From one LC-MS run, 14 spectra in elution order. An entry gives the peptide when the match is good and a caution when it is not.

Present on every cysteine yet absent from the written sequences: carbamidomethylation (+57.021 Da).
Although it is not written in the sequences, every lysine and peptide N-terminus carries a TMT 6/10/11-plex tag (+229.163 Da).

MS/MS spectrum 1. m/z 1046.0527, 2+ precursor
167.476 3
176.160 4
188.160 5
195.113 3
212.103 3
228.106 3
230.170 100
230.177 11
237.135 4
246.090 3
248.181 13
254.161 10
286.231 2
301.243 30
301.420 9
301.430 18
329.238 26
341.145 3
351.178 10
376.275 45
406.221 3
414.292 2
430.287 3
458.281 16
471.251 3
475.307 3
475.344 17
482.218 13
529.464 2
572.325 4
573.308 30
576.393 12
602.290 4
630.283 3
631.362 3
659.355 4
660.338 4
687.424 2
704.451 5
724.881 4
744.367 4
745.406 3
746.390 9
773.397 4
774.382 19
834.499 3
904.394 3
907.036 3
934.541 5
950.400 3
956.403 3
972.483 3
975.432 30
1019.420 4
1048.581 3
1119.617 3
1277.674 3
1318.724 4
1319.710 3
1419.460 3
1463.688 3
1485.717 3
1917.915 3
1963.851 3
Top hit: VEN(deam)SNPTANTEQTVK (very likely, 90%) or VENSN(deam)PTANTEQTVK (long shot, 5%)
Same sequence; the site is what is uncertain.
Modified residues: deamidation on N3
Chemical formula: C82[13C]8H149N21[15N]2O33
Backbone bonds with an ion: 12 of 14
Source protein: Leucine-rich repeat-containing protein 7 (Lrrc7, Q80TE7)
Peak annotations, taking the likeliest candidate:
* 212.103 = int(NP)
* 230.170 = cleaved tag
* 301.243 = a1
* 329.238 = b1
* 376.275 = y1
* 430.287 = a2
* 458.281 = b2
* 475.344 = y2
* 573.308 = b3
* 576.393 = y3
* 660.338 = b4
* 687.424 = y4-NH3
* 704.451 = y4
* 746.390 = a5
* 774.382 = b5
* 934.541 = y6
* 972.483 = b7
* 1048.581 = y7
* 1119.617 = y8

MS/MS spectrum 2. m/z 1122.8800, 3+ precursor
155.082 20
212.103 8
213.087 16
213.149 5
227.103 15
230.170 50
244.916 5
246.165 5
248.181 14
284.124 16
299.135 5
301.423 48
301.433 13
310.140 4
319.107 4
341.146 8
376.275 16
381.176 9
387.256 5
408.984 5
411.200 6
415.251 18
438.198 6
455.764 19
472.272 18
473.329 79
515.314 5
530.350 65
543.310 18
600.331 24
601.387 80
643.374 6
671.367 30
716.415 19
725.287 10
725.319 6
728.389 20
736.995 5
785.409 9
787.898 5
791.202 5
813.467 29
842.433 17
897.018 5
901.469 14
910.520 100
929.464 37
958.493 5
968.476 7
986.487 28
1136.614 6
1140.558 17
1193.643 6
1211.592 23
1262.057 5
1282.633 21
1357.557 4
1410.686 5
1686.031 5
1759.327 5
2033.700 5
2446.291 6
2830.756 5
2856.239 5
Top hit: GQGAGAGGGSGPGAAGAGSAGCTATGGPEPPDAGPK at M+1 (near certain, 99%)
Modified residues: only the fixed ones
Chemical formula: C132[13C]8H223N41[15N]2O51S
Backbone bonds with an ion: 23 of 35
Source protein: Metabotropic glutamate receptor 5 (Grm5, Q3UVX5)
Peak annotations:
* 155.082 = int(GP)
* 212.103 = int(GPG)
* 213.087 = int(PD)
* 227.103 = int(PE)
* 230.170 = cleaved tag
* 284.124 = int(GPE)
* 299.135 = int(GSGP)
* 310.140 = int(PPD)
* 319.107 = int(GCT)
* 341.146 = int(GGPE)
* 376.275 = y1
* 381.176 = int(GPEP)
* 387.256 = a2
* 415.251 = b2
* 438.198 = int(PPDAG)
* 455.764 = y7^2
* 472.272 = b3
* 473.329 = y2
* 515.314 = a4
* 530.350 = y3
* 543.310 = b4
* 600.331 = b5
* 601.387 = y4
* 643.374 = a6
* 671.367 = b6
* 716.415 = y5
* 728.389 = b7
* 785.409 = b8
* 813.467 = y6
* 842.433 = b9
* 901.469 = a10
* 910.520 = y7
* 929.464 = b10
* 958.493 = a11
* 968.476 = b11-H2O
* 986.487 = b11
* 1136.614 = y9
* 1140.558 = b13
* 1193.643 = y10
* 1211.592 = b14
* 1282.633 = b15
* 1410.686 = b17

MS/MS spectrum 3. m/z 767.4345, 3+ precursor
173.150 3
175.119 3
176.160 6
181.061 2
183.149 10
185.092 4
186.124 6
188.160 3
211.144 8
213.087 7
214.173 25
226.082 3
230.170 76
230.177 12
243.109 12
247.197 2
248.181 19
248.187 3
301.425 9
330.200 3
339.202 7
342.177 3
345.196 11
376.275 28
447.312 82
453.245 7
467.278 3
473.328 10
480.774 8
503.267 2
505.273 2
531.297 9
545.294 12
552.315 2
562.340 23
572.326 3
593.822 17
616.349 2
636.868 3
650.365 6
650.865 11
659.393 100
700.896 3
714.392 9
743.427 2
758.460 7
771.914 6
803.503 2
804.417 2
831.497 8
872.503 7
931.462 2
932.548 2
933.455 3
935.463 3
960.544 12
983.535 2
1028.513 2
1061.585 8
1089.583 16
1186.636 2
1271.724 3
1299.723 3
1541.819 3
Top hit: DKEEEPLQNVPDAK at M+1 (near certain, 99%)
Modified residues: only the fixed ones
Chemical formula: C92[13C]12H170N21[15N]3O33
Backbone bonds with an ion: 12 of 13
Source protein: Phosphatidylinositol 4-phosphate 5-kinase type-1 beta (Pip5k1b, P70181)
Peak annotations:
* 183.149 = int(PL-CO)
* 185.092 = int(PD-CO)
* 211.144 = int(PL)
* 213.087 = int(PD)
* 230.170 = cleaved tag
* 243.109 = int(QN)
* 330.200 = y4^2
* 339.202 = int(PLQ)
* 342.177 = int(QNV)
* 345.196 = b1
* 376.275 = y1
* 447.312 = y2
* 453.245 = int(PLQN)
* 480.774 = b4^2
* 545.294 = b5^2
* 552.315 = int(PLQNV)
* 562.340 = y3
* 593.822 = b6^2
* 616.349 = int(KEE)
* 650.365 = b7^2
* 650.865 = b7^2+i
* 659.393 = y4
* 714.392 = b8^2
* 758.460 = y5
* 803.503 = a3
* 831.497 = b3
* 872.503 = y6
* 932.548 = a4
* 960.544 = b4
* 983.535 = y7-NH3
* 1061.585 = a5
* 1089.583 = b5
* 1186.636 = b6
* 1271.724 = a7
* 1299.723 = b7
* 1541.819 = b9

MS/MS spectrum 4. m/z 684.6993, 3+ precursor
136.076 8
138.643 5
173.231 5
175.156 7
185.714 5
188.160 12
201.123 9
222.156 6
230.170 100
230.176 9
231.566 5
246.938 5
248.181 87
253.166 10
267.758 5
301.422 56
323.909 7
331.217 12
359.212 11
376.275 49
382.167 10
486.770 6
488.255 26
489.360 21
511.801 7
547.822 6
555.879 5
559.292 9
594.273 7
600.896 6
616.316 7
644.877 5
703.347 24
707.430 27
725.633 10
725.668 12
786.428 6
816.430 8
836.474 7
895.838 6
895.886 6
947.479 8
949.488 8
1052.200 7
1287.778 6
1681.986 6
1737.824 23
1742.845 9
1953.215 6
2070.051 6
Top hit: EEAGSLRNEESMLK at M+1 (very likely, 90%) or EEAGSLRN(deam)EESMLK (long shot, 10%)
The 1 Da shift has two readings: isotope or deamidation.
Modified residues: only the fixed ones
Chemical formula: C80[13C]8H149N21[15N]2O30S
Backbone bonds with an ion: 11 of 13
Source protein: G protein-regulated inducer of neurite outgrowth 1 (Gprin1, Q3UNH4)
Peak annotations, taking the likeliest candidate:
* 230.170 = cleaved tag
* 331.217 = a1
* 359.212 = b1
* 376.275 = y1
* 486.770 = b7^2
* 488.255 = b2
* 489.360 = y2
* 559.292 = b3
* 616.316 = b4
* 703.347 = b5
* 707.430 = y4
* 816.430 = b6
* 836.474 = y5

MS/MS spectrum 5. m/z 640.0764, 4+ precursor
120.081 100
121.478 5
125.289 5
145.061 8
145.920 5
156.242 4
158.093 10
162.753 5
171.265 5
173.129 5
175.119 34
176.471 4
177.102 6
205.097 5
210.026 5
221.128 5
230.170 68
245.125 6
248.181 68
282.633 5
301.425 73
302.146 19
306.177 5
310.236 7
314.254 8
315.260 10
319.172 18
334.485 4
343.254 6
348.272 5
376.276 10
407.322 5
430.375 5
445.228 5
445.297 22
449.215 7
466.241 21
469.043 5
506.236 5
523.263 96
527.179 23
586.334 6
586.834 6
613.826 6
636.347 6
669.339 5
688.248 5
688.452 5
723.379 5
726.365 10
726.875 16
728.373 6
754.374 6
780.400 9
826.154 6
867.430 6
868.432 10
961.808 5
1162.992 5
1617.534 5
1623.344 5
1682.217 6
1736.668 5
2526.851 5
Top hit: IRGPCRPCQSTFSGSLGFGSR at M+1 (near certain, 98%)
Modified residues: only the fixed ones
Chemical formula: C105[13C]4H175N34[15N]O32S2
Backbone bonds with an ion: 10 of 20
Source protein: Keratin-associated protein 14 (Krtap14, O08640)
Peak annotations:
* 120.081 = Imm-F
* 145.061 = int(SG)
* 158.093 = y1-NH3
* 175.119 = y1
* 177.102 = int(GF-CO)
* 205.097 = int(GF)
* 230.170 = cleaved tag
* 245.125 = y2-NH3
* 302.146 = y3-NH3
* 315.260 = a1
* 319.172 = y3
* 343.254 = b1
* 449.215 = y4-NH3
* 466.241 = y4
* 506.236 = y5-NH3
* 523.263 = y5
* 613.826 = b8^2
* 636.347 = y6
* 669.339 = b9-NH3^2
* 723.379 = y7
* 780.400 = y8
* 867.430 = y9
* 868.432 = y9+i

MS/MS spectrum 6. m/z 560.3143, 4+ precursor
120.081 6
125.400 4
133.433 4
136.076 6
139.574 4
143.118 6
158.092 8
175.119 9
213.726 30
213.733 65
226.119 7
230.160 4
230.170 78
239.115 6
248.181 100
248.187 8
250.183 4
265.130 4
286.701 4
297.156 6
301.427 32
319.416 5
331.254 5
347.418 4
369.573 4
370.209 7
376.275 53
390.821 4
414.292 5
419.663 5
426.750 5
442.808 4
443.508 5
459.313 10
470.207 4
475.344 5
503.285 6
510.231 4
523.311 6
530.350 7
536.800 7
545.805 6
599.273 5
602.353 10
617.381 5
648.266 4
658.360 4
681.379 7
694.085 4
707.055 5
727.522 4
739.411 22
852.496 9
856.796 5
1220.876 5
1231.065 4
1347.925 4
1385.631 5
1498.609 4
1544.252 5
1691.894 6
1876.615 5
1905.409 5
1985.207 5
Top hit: CIVHIHTPAGAAVSAM(ox)K at M+1 (near certain, 99%)
Modified residues: oxidation on M16
Chemical formula: C92[13C]8H167N25[15N]2O26S2
Backbone bonds with an ion: 9 of 16
Source protein: Alpha-adducin (Add1, Q9QYC0)
Peak annotations:
* 226.119 = int(PAG)
* 230.170 = cleaved tag
* 297.156 = int(PAGA)
* 370.209 = b4^2
* 376.275 = y1
* 426.750 = b5^2
* 459.313 = y2-CH4SO
* 503.285 = b2
* 523.311 = y2
* 530.350 = y3-CH4SO
* 536.800 = b7-H2O^2
* 545.805 = b7^2
* 602.353 = b3
* 617.381 = y4-CH4SO
* 658.360 = b10^2
* 681.379 = y4
* 739.411 = b4
* 852.496 = b5

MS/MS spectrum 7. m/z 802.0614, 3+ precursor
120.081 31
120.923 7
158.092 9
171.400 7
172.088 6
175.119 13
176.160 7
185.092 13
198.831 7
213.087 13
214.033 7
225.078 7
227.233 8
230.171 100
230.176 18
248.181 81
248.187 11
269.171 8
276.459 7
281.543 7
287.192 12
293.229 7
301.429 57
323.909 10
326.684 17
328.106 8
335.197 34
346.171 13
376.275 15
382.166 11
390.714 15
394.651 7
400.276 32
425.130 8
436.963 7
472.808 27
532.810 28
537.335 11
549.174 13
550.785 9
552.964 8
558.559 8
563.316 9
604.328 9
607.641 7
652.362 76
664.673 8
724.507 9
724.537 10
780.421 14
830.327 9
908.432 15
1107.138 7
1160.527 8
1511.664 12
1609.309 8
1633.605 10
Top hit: GIHDQLPDFQDSEETVTSR at M+1 (very likely, 90%)
Modified residues: only the fixed ones
Chemical formula: C99[13C]4H160N27[15N]O38
Backbone bonds with an ion: 8 of 18
Source protein: Cytoplasmic polyadenylation element-binding protein 1 (Cpeb1, P70166)
Peak annotations:
* 120.081 = Imm-F
* 158.092 = y1-NH3
* 175.119 = y1
* 230.171 = cleaved tag
* 269.171 = b3^2
* 287.192 = b1
* 326.684 = b4^2
* 346.171 = y3-NH3
* 390.714 = b5^2
* 400.276 = b2
* 537.335 = b3
* 563.316 = y5
* 652.362 = b4
* 780.421 = b5
* 908.432 = y8

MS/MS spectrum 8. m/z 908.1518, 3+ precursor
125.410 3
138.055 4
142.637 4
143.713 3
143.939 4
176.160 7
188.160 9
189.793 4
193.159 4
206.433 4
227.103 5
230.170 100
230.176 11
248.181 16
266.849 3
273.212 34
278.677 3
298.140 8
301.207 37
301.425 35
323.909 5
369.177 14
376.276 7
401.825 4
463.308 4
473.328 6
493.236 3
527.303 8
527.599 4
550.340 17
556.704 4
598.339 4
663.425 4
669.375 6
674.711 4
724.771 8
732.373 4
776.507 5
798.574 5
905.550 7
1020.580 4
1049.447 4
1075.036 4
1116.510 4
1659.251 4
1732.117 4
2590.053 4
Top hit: APEAAVSDDGKSDDELLSSK at M+1 (near certain, 99%)
Modified residues: only the fixed ones
Chemical formula: C107[13C]12H196N25[15N]3O43
Backbone bonds with an ion: 11 of 19
Source protein: Neuron navigator 1 (Nav1, Q8CH77)
Peak annotations:
* 230.170 = cleaved tag
* 273.212 = a1
* 298.140 = int(PEA)
* 301.207 = b1
* 369.177 = int(PEAA)
* 376.276 = y1
* 463.308 = y2
* 527.303 = b3
* 550.340 = y3
* 598.339 = b4
* 663.425 = y4
* 669.375 = b5
* 776.507 = y5
* 905.550 = y6
* 1020.580 = y7

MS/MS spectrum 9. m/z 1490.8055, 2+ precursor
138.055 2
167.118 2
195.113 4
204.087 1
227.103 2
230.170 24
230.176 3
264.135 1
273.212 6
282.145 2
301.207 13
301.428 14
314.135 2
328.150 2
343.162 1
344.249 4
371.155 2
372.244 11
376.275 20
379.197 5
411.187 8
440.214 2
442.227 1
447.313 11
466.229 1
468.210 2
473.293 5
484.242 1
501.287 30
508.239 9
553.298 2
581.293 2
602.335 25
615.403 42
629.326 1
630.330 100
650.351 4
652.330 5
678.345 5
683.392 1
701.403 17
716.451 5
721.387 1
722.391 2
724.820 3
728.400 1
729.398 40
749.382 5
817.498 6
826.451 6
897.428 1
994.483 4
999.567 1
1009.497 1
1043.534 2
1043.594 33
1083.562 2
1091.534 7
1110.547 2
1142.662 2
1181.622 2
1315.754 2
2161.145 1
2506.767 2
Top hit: AAEEVPPPSEGLASTATVPETTPAAK at M+1 (near certain, 99%)
Modified residues: only the fixed ones
Chemical formula: C125[13C]8H217N29[15N]2O45
Backbone bonds with an ion: 13 of 25
Source protein: Protein CASC3 (Casc3, Q8K3W3)
Peak annotations:
* 167.118 = int(PP-CO)
* 195.113 = int(PP)
* 227.103 = int(PE)
* 230.170 = cleaved tag
* 264.135 = int(PPS-H2O)
* 273.212 = a1
* 282.145 = int(PPS)
* 301.207 = b1
* 314.135 = int(PSE)
* 328.150 = int(PET)
* 344.249 = a2
* 371.155 = int(PSEG)
* 372.244 = b2
* 376.275 = y1
* 379.197 = int(PPPS)
* 411.187 = int(PPSE)
* 447.313 = y2
* 468.210 = int(PPSEG)
* 473.293 = a3
* 484.242 = int(PSEGL)
* 501.287 = b3
* 508.239 = int(PPPSE)
* 581.293 = int(PPSEGL)
* 602.335 = a4
* 615.403 = y4
* 630.330 = b4
* 701.403 = a5
* 716.451 = y5
* 729.398 = b5
* 817.498 = y6
* 826.451 = b6
* 1043.594 = y8
* 1142.662 = y9

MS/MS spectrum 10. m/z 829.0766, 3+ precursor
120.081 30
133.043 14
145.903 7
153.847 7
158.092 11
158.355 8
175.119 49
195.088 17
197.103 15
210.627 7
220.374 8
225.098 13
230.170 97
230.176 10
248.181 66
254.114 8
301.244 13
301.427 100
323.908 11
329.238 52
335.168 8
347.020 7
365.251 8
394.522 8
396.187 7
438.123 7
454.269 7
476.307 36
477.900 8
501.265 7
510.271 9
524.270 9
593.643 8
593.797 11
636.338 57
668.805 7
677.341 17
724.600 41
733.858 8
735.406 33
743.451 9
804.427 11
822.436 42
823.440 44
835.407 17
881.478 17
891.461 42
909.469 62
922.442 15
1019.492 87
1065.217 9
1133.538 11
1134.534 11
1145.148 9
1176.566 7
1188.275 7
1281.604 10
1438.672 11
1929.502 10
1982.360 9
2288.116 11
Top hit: VFCVSSHGTFNPSSAACLASR at M+1 (near certain, 98%)
Modified residues: only the fixed ones
Chemical formula: C103[13C]4H167N30[15N]O33S2
Backbone bonds with an ion: 13 of 20
Source protein: Laminin subunit alpha-5 (Lama5, Q61001)
Peak annotations:
* 120.081 = Imm-F
* 133.043 = Imm-C(cam)
* 158.092 = y1-NH3
* 175.119 = y1
* 195.088 = int(HG)
* 197.103 = int(SH-CO)
* 225.098 = int(SH)
* 230.170 = cleaved tag
* 301.244 = a1
* 329.238 = b1
* 476.307 = b2
* 593.797 = b9-H2O^2
* 636.338 = b3
* 677.341 = y6
* 735.406 = b4
* 804.427 = b5-H2O
* 822.436 = b5
* 823.440 = b5+i
* 835.407 = y8
* 881.478 = a6
* 891.461 = b6-H2O
* 909.469 = b6
* 922.442 = y9
* 1019.492 = y10
* 1133.538 = y11
* 1134.534 = y11+i
* 1438.672 = y14

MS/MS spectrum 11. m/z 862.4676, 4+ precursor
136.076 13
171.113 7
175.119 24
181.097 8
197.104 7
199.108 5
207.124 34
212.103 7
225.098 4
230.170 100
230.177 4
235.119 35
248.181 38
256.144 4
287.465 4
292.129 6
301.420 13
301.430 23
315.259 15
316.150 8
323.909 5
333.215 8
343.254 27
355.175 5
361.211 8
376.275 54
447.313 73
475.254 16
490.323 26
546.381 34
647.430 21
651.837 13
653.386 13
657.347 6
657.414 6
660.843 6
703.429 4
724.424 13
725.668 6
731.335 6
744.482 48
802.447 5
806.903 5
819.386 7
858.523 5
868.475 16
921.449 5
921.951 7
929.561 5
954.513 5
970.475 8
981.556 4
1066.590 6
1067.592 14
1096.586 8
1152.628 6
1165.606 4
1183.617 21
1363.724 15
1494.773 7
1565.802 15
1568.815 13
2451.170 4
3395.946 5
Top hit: IFYASGLDSHYQTEPHVLAGTANPTVAK at M+1 (likely, 80%) or IFYASGLDSHYQ(deam)TEPHVLAGTANPTVAK (long shot, 5%)
The 1 Da shift has two readings: isotope or deamidation.
Source protein: Teneurin-3 (Tenm3, Q9WTS6)
Peak annotations, taking the likeliest candidate:
* 136.076 = Imm-Y
* 171.113 = int(GL)
* 181.097 = int(PT-H2O)
* 197.104 = int(SH-CO)
* 199.108 = int(PT)
* 207.124 = int(PH-CO)
* 212.103 = int(NP)
* 225.098 = int(SH)
* 230.170 = cleaved tag
* 235.119 = int(PH)
* 292.129 = int(YQ)
* 315.259 = a1
* 316.150 = int(LDS)
* 343.254 = b1
* 376.275 = y1
* 447.313 = y2
* 490.323 = b2
* 546.381 = y3
* 647.430 = y4
* 651.837 = b10-H2O^2
* 653.386 = b3
* 660.843 = b10^2
* 724.424 = b4
* 744.482 = y5
* 858.523 = y6
* 868.475 = b6
* 921.449 = b14^2
* 921.951 = b14^2+i
* 929.561 = y7
* 981.556 = b7
* 1096.586 = b8
* 1165.606 = b9-H2O
* 1183.617 = b9

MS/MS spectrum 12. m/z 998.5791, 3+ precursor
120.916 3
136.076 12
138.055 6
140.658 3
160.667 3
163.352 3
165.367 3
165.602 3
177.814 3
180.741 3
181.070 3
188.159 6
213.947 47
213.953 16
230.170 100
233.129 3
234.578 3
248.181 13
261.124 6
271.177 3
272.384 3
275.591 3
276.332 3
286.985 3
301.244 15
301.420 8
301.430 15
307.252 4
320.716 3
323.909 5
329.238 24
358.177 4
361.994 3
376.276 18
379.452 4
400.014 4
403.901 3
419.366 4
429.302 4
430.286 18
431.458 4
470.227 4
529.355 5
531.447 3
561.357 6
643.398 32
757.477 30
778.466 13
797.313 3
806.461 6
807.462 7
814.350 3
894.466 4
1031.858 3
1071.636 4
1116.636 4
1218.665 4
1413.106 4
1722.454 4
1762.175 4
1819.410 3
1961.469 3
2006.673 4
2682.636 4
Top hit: VTVNYPPYISEAKGTGVPVGQK at M+2 (very likely, 90%)
Modified residues: only the fixed ones
Chemical formula: C129[13C]12H226N29[15N]3O38
Backbone bonds with an ion: 9 of 21
Source protein: Neurotrimin (Ntm, Q99PJ0)
Peak annotations:
* 136.076 = Imm-Y
* 230.170 = cleaved tag
* 301.244 = a1
* 329.238 = b1
* 358.177 = int(YPP)
* 376.276 = y1
* 430.286 = b2
* 529.355 = b3
* 561.357 = y3
* 643.398 = b4
* 757.477 = y5
* 778.466 = a5
* 806.461 = b5
* 807.462 = b5+i
* 1071.636 = y9

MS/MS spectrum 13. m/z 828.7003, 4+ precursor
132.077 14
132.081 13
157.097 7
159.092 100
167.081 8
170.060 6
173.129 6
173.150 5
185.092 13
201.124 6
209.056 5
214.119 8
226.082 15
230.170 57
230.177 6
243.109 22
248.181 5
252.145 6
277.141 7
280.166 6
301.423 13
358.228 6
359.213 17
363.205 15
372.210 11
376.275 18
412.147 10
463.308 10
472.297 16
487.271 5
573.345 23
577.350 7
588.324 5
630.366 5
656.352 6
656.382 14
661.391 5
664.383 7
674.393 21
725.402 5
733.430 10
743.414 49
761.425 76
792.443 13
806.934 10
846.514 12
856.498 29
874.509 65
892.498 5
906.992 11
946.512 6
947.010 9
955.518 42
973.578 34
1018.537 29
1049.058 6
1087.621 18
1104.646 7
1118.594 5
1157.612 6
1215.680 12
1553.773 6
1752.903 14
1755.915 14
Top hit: ELTTSLVNQWPSLSTLHRPEGASNSK at M+1 (near certain, 99%)
Modified residues: only the fixed ones
Chemical formula: C139[13C]8H238N38[15N]2O46
Backbone bonds with an ion: 19 of 25
Source protein: RUN domain-containing protein 3A (Rundc3a, O08576)
Peak annotations:
* 157.097 = int(PS-CO)
* 159.092 = Imm-W
* 167.081 = int(PS-H2O)
* 173.129 = int(SL-CO)
* 185.092 = int(PS)
* 201.124 = int(SL)
* 214.119 = int(VN)
* 230.170 = cleaved tag
* 243.109 = int(NQ)
* 359.213 = b1
* 376.275 = y1
* 463.308 = y2
* 472.297 = b2
* 573.345 = b3
* 577.350 = y3
* 656.352 = y10^2
* 656.382 = b4-H2O
* 664.383 = y4
* 674.393 = b4
* 733.430 = a5
* 743.414 = b5-H2O
* 761.425 = b5
* 792.443 = y6
* 806.934 = y13^2
* 846.514 = a6
* 856.498 = b6-H2O
* 874.509 = b6
* 906.992 = y15^2
* 946.512 = y16-H2O^2
* 947.010 = y16-NH3^2
* 955.518 = y16^2
* 973.578 = b7
* 1018.537 = y8
* 1087.621 = b8
* 1157.612 = y9-NH3
* 1215.680 = b9

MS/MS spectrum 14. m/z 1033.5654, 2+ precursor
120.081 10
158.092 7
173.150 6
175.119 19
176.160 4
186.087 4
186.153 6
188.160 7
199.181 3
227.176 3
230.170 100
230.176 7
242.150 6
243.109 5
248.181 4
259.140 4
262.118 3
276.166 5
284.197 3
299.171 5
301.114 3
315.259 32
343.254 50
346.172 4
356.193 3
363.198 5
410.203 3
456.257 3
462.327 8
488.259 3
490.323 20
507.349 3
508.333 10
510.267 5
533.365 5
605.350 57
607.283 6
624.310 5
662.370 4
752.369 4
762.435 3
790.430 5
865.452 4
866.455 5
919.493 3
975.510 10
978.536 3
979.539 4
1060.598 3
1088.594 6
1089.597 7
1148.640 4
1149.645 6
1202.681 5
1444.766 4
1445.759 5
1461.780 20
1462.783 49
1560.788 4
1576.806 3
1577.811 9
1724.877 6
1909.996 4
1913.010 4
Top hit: LFN(deam)GQQGIIIQNFSTR (near certain, 99%)
Modified residues: deamidation on N3
Chemical formula: C90[13C]4H149N24[15N]O27
Backbone bonds with an ion: 15 of 15
Source protein: Neuronal growth regulator 1 (Negr1, Q80Z24)
Peak annotations:
* 120.081 = Imm-F
* 158.092 = y1-NH3
* 175.119 = y1
* 186.087 = int(GQ)
* 199.181 = int(II-CO)
* 227.176 = int(II)
* 230.170 = cleaved tag
* 242.150 = int(IQ)
* 243.109 = int(QN)
* 259.140 = y2-NH3
* 262.118 = int(NF)
* 276.166 = y2
* 284.197 = int(GII)
* 299.171 = int(QGI)
* 301.114 = int(N(deam)GQ)
* 315.259 = a1
* 343.254 = b1
* 346.172 = y3-NH3
* 356.193 = int(IQN)
* 363.198 = y3
* 462.327 = a2
* 490.323 = b2
* 510.267 = y4
* 605.350 = b3
* 607.283 = y5-NH3
* 624.310 = y5
* 662.370 = b4
* 752.369 = y6
* 762.435 = a5
* 790.430 = b5
* 865.452 = y7
* 866.455 = y7+i
* 975.510 = b7
* 978.536 = y8
* 1060.598 = a8
* 1088.594 = b8
* 1089.597 = b8+i
* 1148.640 = y10
* 1444.766 = y13-NH3
* 1445.759 = y13-NH3+i
* 1461.780 = y13
* 1576.806 = y14

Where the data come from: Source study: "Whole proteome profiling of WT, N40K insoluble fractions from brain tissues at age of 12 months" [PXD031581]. Species of origin: Mus musculus. Sample details: run type: fraction series; material: hippocampus; time: 12 months of age; extract: RIPA-insoluble fraction (8 M urea, 2% SDS); tmt mix: wild type and N40K transgenic; fraction: 25. Enzymatic digestion was performed using trypsin. How were the spectra acquired? On Q Exactive HF, using HCD.